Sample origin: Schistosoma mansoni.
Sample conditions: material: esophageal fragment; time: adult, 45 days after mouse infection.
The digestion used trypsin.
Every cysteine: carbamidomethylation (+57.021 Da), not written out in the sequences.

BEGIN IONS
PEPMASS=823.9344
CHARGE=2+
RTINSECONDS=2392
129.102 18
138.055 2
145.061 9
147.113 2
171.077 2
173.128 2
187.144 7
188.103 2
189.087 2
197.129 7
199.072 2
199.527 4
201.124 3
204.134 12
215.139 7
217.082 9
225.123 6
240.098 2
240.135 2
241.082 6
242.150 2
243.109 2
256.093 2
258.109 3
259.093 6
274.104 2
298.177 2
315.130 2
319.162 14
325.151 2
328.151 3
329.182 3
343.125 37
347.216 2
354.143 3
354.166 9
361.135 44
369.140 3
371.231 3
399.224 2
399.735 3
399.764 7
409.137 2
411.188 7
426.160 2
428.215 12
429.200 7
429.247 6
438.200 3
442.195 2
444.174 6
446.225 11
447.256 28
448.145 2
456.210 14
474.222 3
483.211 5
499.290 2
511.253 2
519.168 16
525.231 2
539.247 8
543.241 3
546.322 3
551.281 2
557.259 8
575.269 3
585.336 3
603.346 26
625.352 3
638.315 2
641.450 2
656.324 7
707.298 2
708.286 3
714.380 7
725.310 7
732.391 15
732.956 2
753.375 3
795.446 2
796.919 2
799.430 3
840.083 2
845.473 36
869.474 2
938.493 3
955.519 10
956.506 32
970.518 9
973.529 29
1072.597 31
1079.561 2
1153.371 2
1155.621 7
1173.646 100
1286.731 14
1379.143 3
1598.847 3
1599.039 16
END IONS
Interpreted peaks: y1-H2O at 129.102, b2 at 145.061, y1 at 147.113, int TV-CO at 173.128, int TI-CO at 187.144, int DT-CO at 189.087, int TI-H2O at 197.129, int DT-H2O at 199.072, int TV at 201.124, y2 at 204.134, int TI at 215.139, int DT at 217.082, int QL at 242.150, int GDT-H2O at 256.093, int GDT at 274.104, y3 at 319.162, int TVQ at 329.182, b4-H2O at 343.125, b4 at 361.135, int LEGV at 399.224, int QLEG at 428.215, y4-H2O at 429.247, a5 at 446.225, y4 at 447.256, b5-H2O at 456.210, b5 at 474.222, y5 at 546.322, b6-H2O at 557.259, b6 at 575.269, y6-H2O at 585.336, y6 at 603.346, b7-H2O at 656.324, y7-H2O at 714.380, y7 at 732.391, y8 at 845.473, y9-H2O at 955.519, y9-NH3 at 956.506, y9 at 973.529, y10 at 1072.597, y11 at 1173.646, y12 at 1286.731
Top hit: SGDTITVQLEGVKDGK - 99%
Molecular formula: C69H119N19O27
Monoisotopic mass: 1645.8523 Da
Precursor mass error: +1.2 ppm
Matched intensity: 72%
Bond coverage: 13 of 15
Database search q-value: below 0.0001
Precursor neutral mass: 1645.854 Da